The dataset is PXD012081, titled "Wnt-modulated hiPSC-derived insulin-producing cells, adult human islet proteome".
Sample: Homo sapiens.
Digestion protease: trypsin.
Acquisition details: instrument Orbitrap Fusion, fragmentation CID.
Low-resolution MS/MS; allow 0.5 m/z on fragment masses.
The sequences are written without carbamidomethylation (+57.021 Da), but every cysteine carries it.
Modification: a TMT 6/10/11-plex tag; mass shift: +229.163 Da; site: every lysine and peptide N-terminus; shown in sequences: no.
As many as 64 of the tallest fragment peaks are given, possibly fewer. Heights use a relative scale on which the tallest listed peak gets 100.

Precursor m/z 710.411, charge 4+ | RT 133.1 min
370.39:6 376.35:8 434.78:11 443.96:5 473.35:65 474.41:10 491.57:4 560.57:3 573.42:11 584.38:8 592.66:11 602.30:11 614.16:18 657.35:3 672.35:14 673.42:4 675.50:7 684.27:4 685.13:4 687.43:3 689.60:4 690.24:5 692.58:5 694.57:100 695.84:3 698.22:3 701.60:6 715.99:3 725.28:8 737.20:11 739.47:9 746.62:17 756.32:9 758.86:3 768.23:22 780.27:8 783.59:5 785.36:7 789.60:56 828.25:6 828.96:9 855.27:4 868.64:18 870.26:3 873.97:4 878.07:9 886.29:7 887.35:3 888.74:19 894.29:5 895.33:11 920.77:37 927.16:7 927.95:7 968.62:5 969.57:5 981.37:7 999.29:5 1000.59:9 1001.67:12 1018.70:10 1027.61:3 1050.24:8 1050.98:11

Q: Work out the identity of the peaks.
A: {"y1 +K": 376.35, "y2 +P": 473.35, "y3 +E": 602.30, "y4 +H": 739.47, "y12 2+": 920.77, "y12 3+": 614.16, "y14 2+ +TI": 1027.61, "y16 3+ +VI": 756.32, "b3 +DLD": 573.42, "b4 +V": 672.35, "b12 2+": 878.07, "b15 2+ +VM(ox)V": 1050.98, "b16 3+ +H": 746.62, "b17 3+ +E": 789.60, "y3-H2O": 584.38, "y14-H2O 2+": 1018.70, "b9 2+ or y8 2+": 592.66, "y10 2+ or b11 2+": 828.96, "y2 M+1": 474.41, "b4 M+1": 673.42}

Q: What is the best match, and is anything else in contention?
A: DLDVITIPSKDVVM(ox)VHEPK
Confidence: 99%
Runners-up: none

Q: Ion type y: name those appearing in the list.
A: y1, y2, y3, y4, y12, y14 and y16.